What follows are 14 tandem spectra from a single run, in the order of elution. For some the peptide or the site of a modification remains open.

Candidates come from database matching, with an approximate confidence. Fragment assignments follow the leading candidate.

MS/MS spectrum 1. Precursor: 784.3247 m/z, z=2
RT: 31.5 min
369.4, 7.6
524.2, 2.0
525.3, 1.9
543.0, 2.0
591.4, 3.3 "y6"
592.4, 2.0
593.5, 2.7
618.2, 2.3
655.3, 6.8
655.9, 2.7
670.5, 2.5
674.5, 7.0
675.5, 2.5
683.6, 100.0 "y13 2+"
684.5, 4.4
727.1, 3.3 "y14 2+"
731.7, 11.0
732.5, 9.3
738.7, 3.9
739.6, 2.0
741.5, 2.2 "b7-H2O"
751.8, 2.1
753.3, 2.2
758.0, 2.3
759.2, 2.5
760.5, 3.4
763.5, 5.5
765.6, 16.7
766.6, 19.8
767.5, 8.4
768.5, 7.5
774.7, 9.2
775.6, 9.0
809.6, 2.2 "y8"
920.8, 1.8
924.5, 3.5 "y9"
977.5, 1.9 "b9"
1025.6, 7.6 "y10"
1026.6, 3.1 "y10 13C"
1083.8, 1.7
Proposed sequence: DSPGE[Carbamidomethyl]TDAFGNSEGK (65%)

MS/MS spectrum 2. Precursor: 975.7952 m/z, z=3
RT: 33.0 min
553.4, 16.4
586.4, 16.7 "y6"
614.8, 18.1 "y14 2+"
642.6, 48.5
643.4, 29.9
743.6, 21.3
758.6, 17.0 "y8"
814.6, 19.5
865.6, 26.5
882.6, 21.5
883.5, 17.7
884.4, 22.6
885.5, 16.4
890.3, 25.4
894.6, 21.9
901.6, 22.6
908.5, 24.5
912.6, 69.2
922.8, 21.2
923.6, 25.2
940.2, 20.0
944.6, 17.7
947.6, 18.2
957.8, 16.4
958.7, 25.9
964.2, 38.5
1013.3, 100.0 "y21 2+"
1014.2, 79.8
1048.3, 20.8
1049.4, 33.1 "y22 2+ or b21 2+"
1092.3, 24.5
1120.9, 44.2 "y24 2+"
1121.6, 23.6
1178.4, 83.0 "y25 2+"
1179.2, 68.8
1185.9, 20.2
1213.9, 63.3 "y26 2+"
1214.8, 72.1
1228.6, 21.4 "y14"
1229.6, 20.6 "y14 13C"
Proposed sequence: EELQANGSAPAAD[Carbamidomethyl]KEEPASGSAATPAAAEK (15%); else EELQANGSAPAADKEE[Carbamidomethyl]PASGSAATPAAAEK (10%); else EELQANGSAPAADKE[Carbamidomethyl]EPASGSAATPAAAEK (10%)
Localization is not certain.

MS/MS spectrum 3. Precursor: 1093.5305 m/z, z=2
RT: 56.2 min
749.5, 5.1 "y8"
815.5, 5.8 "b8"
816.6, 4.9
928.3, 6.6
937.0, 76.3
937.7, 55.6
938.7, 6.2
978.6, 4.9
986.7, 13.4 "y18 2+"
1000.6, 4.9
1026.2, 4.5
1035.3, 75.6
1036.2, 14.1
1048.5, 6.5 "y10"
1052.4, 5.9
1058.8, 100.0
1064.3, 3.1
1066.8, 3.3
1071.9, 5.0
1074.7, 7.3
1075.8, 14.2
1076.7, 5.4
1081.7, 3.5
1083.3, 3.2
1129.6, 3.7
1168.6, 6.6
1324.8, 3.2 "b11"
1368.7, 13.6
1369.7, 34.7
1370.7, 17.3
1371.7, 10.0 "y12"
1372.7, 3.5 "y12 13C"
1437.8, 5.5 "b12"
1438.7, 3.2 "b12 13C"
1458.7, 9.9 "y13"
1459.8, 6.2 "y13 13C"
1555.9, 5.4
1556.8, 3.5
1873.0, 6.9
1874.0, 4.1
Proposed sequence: ITAEEAISH[Carbamidomethyl]EWISGNAASDK (25%); else ITAEEAISHE[Carbamidomethyl]WISGNAASDK (15%)
Localization is not certain.

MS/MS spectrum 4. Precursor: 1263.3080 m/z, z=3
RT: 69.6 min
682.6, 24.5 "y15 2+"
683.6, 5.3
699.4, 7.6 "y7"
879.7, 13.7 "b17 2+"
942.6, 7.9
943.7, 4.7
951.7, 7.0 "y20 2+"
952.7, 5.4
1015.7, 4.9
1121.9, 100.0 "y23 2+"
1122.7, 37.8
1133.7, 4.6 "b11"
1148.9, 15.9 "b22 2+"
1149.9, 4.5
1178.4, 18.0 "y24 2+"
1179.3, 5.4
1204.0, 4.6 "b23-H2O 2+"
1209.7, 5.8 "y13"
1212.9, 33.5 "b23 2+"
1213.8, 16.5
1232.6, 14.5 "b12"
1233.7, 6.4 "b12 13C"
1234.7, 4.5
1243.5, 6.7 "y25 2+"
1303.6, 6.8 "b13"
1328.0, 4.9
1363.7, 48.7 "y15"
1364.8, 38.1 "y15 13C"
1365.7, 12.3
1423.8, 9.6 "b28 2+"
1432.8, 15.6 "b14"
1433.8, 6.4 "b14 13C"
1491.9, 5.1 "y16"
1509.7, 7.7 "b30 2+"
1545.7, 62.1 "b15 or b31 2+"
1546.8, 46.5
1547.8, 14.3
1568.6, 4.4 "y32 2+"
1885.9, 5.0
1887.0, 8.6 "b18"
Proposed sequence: HSEEGLGPVQVVAEIPDQ[Deamidated]PEALQPGPGITAAPVDSGPK (55%); else HSEEGLGPVQVVAEIPDQPEALQ[Deamidated]PGPGITAAPVDSGPK (5%); else HSEEGLGPVQVVAEIPDQPEALQPGPGITAAPVDSGPK as its M+1 isotope (5%)

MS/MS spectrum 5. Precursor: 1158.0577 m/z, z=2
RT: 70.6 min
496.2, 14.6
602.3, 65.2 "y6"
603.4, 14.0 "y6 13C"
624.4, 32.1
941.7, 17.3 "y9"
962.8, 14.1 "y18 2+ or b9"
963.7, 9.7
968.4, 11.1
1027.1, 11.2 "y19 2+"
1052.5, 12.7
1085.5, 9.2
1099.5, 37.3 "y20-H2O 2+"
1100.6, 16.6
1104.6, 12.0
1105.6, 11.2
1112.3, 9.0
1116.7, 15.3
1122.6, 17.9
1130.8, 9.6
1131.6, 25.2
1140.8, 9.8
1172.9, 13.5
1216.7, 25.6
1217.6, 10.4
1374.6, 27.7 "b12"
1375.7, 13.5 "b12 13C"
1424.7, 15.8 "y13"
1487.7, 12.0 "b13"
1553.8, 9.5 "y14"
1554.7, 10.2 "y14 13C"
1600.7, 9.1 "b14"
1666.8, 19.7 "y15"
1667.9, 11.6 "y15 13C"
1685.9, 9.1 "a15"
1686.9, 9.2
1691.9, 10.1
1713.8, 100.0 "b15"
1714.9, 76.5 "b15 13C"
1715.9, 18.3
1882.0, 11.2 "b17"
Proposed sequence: VYEGSILEADC[Carbamidomethyl]DILIPAASEK, carrying a sodium ion in place of a proton (+21.982 Da) at an undetermined site (90%)

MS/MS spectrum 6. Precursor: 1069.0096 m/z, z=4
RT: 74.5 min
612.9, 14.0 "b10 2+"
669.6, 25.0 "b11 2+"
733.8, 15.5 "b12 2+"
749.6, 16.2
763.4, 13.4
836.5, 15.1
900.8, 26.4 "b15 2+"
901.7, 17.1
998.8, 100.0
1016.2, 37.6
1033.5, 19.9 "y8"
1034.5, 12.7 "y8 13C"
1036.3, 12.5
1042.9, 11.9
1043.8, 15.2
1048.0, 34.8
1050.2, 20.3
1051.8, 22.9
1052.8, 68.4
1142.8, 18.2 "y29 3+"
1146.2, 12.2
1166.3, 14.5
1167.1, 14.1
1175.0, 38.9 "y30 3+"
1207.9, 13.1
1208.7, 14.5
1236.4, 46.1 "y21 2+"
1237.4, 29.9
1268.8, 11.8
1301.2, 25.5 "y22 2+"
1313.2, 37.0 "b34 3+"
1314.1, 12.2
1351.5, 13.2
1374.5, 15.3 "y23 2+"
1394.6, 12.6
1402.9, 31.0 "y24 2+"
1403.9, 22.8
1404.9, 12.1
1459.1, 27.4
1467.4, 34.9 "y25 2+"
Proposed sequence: VLDFHHPHQLLEGM[Oxidation]EGFNLELSDHPESLEQ[Deamidated]ILVDC[Carbamidomethyl]R as its M+2 isotope (35%); else VLDFHHPHQLLEGM[Oxidation]EGFN[Deamidated]LELSDHPESLEQILVDC[Carbamidomethyl]R as its M+2 isotope (25%); else VLDFHHPHQLLEGM[Oxidation]EGFNLELSDHPESLEQILVDC[Carbamidomethyl]R as its M+3 isotope (5%)
Either deamidation, or the instrument picked a heavier isotope.

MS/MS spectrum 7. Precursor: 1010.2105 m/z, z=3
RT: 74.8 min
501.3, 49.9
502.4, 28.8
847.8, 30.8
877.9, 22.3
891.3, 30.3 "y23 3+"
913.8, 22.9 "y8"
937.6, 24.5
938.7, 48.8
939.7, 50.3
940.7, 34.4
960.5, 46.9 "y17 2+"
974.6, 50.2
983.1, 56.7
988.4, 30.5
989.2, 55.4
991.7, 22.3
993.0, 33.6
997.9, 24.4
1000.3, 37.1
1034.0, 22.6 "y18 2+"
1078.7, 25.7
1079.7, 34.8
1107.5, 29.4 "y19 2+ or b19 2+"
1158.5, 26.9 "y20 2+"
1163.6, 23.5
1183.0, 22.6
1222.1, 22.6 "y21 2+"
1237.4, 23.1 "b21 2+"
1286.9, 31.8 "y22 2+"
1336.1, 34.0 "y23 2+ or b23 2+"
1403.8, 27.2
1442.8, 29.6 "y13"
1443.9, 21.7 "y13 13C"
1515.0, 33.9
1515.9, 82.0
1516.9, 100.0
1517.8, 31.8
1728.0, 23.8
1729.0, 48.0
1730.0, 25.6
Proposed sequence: FPLVEQTFFPN[Deamidated]HKPM[Oxidation]LTAPNFPVVIK (65%); else FPLVEQTFFPNHKPM[Oxidation]LTAPN[Deamidated]FPVVIK (10%)
Localization is not certain.

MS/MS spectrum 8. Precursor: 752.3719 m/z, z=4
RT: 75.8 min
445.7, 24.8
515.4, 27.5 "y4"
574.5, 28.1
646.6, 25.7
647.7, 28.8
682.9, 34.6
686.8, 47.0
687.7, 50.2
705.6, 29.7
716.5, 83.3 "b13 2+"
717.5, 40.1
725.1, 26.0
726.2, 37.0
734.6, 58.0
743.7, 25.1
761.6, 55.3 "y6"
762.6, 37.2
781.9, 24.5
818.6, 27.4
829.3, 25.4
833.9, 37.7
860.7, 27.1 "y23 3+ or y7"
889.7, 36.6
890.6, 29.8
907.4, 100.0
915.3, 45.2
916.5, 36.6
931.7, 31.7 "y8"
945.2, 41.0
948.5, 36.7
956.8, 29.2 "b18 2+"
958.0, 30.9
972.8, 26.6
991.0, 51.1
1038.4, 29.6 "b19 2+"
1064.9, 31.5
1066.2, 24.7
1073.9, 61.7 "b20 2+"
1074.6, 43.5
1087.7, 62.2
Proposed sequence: VEQAEFSELN[Deamidated]LVAHADGTYAVDMQVLR (20%); else VEQAEFSELNLVAHADGTYAVDMQVLR as its M+1 isotope (15%); else VEQ[Deamidated]AEFSELNLVAHADGTYAVDMQVLR (15%)

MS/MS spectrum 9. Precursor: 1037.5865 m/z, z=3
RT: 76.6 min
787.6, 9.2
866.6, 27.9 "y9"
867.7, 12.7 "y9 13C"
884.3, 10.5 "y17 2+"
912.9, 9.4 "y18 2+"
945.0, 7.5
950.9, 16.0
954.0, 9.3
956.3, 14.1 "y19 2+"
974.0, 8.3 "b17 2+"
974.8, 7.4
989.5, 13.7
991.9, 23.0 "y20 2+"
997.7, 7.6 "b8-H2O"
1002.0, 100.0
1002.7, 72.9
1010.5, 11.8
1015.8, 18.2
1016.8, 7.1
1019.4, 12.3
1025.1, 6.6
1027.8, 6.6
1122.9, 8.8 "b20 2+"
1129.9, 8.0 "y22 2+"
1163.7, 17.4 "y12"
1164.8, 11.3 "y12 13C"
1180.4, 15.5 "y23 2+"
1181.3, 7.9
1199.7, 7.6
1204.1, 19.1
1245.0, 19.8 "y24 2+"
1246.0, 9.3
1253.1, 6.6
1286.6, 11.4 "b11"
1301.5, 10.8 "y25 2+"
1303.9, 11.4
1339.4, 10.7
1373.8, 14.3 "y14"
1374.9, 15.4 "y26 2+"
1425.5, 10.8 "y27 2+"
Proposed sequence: IFTFLETYLASGHQKPLPTVPGGLGPIQK as its M+1 isotope (80%); else IFTFLETYLASGHQ[Deamidated]KPLPTVPGGLGPIQK (10%)
Either deamidation, or the instrument picked a heavier isotope.

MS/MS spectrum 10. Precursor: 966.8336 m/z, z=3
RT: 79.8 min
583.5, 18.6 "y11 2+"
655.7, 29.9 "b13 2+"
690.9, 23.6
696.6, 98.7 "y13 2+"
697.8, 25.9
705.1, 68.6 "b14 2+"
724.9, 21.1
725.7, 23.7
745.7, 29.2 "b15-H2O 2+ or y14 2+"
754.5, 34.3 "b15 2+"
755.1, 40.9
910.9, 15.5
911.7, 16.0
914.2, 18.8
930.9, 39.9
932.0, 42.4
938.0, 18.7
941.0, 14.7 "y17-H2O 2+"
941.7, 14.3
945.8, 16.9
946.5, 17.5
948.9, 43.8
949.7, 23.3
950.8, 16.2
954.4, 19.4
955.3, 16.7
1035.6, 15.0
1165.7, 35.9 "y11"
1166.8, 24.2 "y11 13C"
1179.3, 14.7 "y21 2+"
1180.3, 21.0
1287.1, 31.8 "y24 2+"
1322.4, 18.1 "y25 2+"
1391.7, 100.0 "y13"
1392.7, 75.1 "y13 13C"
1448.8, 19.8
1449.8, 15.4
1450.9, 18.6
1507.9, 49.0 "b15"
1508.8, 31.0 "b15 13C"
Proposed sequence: AALAGGTTMIIDH[Carbamidomethyl]VVPEPGSSLLTSFEK (20%); else AALAGGTTMIID[Carbamidomethyl]HVVPEPGSSLLTSFEK (15%); else AALAGGTTM[Carbamidomethyl]IIDHVVPEPGSSLLTSFEK (5%)
Localization is not certain.

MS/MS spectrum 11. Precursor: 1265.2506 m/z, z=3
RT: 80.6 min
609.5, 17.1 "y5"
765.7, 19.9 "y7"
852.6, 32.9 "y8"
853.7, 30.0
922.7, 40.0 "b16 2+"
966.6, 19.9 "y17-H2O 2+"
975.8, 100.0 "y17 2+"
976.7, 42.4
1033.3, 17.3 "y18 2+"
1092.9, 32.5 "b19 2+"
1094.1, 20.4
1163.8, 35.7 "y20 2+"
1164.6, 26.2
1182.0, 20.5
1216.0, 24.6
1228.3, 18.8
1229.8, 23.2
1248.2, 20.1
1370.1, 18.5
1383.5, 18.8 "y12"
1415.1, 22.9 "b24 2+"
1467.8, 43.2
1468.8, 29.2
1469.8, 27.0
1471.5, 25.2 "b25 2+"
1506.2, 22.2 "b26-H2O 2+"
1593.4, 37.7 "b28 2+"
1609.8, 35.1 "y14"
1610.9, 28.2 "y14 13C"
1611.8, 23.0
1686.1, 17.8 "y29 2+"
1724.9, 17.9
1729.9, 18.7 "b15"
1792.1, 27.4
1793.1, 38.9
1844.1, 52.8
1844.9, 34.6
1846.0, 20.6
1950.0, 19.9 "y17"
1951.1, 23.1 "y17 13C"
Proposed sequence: IPPN[Deamidated]FEVSHDFAINFDPENPEC[Carbamidomethyl]EEISGVIASYR (60%); else IPPNFEVSHDFAINFDPEN[Deamidated]PEC[Carbamidomethyl]EEISGVIASYR (15%); else IPPNFEVSHDFAIN[Deamidated]FDPENPEC[Carbamidomethyl]EEISGVIASYR (10%)
Localization is not certain.

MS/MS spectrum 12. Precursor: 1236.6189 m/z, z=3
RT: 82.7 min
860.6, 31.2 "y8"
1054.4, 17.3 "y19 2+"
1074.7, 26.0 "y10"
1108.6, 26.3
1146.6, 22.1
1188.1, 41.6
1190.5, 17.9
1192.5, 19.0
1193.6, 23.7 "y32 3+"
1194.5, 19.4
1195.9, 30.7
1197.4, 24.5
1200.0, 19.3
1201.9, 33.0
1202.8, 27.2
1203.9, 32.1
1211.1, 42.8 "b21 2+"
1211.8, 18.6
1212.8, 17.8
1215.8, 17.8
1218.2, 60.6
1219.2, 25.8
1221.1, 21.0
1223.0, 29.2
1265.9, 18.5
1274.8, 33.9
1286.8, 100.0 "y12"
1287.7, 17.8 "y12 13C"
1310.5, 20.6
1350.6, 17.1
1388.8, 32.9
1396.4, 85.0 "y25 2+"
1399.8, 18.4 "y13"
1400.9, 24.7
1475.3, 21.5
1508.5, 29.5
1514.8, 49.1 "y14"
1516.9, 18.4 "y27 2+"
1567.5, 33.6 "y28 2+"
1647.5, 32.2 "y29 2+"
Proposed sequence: EIGNC[Carbamidomethyl]TQITNLDLQHNDLLDLPDTIGNLSSLNR as its M+1 isotope (85%)

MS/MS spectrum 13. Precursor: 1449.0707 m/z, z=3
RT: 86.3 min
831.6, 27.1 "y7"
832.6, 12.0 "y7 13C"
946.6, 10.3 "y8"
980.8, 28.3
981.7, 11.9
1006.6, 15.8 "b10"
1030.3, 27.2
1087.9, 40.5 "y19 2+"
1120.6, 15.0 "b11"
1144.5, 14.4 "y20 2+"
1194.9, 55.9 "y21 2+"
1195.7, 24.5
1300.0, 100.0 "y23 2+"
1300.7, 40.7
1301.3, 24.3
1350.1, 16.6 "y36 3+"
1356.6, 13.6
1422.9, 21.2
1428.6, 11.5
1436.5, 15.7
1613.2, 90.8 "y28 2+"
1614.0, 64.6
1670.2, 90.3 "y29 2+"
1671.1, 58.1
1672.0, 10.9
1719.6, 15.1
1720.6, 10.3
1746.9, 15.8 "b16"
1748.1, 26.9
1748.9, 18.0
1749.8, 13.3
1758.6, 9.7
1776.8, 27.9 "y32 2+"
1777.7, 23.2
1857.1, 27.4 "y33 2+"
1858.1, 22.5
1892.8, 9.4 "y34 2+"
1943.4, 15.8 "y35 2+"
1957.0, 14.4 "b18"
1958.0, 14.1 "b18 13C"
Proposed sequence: LALYTAC[Carbamidomethyl]GGVNPQQC[Carbamidomethyl]LPITLDVGTEN[Deamidated]EELLKDPLYIGLR (85%)

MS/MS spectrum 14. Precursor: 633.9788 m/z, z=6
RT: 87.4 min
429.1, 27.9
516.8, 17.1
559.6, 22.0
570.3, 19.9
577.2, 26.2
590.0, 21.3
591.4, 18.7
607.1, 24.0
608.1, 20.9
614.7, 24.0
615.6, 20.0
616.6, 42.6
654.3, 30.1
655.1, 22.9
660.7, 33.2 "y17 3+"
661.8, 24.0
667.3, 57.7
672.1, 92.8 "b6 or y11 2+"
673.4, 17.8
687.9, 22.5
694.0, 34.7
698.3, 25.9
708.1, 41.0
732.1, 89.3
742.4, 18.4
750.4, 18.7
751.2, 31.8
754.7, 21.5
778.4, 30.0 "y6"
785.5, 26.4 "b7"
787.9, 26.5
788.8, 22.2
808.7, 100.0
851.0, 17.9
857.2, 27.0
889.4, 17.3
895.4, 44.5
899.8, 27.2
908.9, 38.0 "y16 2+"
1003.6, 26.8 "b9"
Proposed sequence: TLTEINIAFLPYESQVYSLDSADSFQSFYSPHK as its M+1 isotope (55%); else TLTEINIAFLPYESQVYSLDSADSFQ[Deamidated]SFYSPHK (35%)
Either deamidation, or the instrument picked a heavier isotope.

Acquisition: Derived from Mus musculus. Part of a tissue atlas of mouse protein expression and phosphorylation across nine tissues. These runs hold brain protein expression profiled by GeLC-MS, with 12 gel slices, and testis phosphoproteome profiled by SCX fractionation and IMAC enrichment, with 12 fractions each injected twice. Experimental condition: run type: fraction series; material: brain; extract: whole proteome, in-gel tryptic digest; fraction: 7. Cleavage enzyme: trypsin. Measured on LTQ Orbitrap (CID). Low-resolution MS/MS; allow 0.5 m/z on fragment masses.